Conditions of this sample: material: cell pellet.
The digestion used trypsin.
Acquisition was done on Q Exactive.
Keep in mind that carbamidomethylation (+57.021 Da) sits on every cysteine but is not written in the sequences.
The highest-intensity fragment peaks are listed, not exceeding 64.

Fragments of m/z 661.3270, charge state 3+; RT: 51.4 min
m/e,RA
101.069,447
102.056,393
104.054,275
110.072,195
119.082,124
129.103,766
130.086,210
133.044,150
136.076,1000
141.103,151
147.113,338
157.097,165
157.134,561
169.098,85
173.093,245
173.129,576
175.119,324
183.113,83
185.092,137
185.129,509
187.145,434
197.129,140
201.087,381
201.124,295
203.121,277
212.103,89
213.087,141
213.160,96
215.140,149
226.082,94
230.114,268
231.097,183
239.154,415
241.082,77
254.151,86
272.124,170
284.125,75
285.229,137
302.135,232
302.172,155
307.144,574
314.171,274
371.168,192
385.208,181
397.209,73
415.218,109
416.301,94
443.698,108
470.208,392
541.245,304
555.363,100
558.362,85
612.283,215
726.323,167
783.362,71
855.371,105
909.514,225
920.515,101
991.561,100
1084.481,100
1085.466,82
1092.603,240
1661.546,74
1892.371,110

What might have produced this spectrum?
LAEALTEAVTQENAAYCK (very high)

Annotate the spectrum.
imm. E = 102.056, y1-H2O = 129.103, y1-NH3 = 130.086, imm. C(cam) = 133.044, imm. Y = 136.076, y1 = 147.113, a2 = 157.134, b2 = 185.129, AEA internal = 272.124, TEA-H2O internal = 284.125, TEA internal = 302.135, y2 = 307.144, b3 = 314.171, b4 = 385.208, EALT internal = 415.218, y3 = 470.208, y4 = 541.245, y5 = 612.283, y6 = 726.323, y7 = 855.371, y9 = 1084.481

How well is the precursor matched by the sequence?
Theory gives m/z 661.3227; the error is then +6.5 ppm.

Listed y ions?
y1, y2, y3, y4, y5, y6, y7 and y9.